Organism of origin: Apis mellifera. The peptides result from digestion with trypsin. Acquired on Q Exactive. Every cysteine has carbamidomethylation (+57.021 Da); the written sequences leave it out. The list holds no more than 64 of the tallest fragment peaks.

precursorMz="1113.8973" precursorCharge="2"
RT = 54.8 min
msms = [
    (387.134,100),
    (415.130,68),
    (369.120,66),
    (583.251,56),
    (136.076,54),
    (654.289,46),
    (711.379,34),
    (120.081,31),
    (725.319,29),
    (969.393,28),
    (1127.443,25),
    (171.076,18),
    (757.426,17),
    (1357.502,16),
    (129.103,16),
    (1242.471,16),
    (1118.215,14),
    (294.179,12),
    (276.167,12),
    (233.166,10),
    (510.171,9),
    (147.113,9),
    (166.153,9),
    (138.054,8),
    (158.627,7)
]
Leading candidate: CDGVYDCDDGTDEAACEFK (strong)
Molecular formula: C88H127N23O39S3
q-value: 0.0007
Precursor neutral mass: 2225.780 Da
Assignments: 120.081 immonium F | 129.103 y1-H2O | 136.076 immonium Y | 147.113 y1 | 276.167 y2-H2O | 294.179 y2 | 583.251 y4 | 654.289 y5 | 725.319 y6 | 969.393 y8 | 1127.443 y10 | 1242.471 y11 | 1357.502 y12